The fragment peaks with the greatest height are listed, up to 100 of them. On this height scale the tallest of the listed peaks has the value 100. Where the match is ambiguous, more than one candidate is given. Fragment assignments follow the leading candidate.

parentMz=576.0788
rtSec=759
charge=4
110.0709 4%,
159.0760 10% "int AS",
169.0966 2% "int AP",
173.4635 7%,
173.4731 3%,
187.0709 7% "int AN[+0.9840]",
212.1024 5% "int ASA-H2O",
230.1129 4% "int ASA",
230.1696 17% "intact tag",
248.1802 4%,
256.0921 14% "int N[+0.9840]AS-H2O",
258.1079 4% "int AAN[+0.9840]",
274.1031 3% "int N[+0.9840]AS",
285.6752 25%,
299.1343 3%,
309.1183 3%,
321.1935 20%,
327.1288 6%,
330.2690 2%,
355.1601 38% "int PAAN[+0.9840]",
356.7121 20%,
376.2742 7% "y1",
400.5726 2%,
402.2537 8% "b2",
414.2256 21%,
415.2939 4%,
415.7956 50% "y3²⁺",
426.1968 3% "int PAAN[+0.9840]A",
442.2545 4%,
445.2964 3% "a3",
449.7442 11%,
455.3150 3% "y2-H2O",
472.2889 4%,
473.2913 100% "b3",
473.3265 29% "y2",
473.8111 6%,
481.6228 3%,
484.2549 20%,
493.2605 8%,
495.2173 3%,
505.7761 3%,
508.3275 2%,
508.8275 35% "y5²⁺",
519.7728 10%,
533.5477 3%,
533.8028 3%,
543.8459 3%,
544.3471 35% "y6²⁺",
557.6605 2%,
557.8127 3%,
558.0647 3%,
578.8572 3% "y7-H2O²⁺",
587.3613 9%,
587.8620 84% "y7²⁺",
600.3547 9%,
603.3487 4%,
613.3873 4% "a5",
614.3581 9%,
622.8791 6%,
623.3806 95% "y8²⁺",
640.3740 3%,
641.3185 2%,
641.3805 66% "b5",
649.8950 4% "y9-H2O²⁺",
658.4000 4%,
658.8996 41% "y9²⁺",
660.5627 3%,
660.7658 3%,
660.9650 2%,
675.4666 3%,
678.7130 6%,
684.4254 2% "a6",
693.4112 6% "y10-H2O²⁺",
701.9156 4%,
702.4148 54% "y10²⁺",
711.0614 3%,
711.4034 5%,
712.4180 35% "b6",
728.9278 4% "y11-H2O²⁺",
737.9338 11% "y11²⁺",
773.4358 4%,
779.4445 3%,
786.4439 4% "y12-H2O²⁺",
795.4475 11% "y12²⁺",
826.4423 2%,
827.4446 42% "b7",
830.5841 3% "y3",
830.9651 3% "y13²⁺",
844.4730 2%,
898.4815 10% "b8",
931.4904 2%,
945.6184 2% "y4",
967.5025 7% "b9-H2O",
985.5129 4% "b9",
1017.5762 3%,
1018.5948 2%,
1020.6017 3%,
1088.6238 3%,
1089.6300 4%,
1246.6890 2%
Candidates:
1) [+229.1629]-TAAPAAN[+0.9840]ASAASAADK[+229.1629]PK[+229.1629]	99%
Modified residues: a TMT 6/10/11-plex tag on the N-terminus, deamidation on N7, a TMT 6/10/11-plex tag on K16 and a TMT 6/10/11-plex tag on K18
Formula: C91[13C]12H172N23[15N]3O32
Calculated mass: 2300.2945 Da
Precursor mass error: -3.6 ppm
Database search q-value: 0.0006

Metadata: Sample: Thermochaetoides thermophila. Sample conditions: strain: CGMCC 3.17990; material: mycelium; medium: CCM medium; time: 3 days growth; temperature: 30, 50 and 55 °C mixed in one TMT set; fraction: 17. Peptides were produced with trypsin as the protease. Mass spectrometer Q Exactive Plus, fragmentation HCD.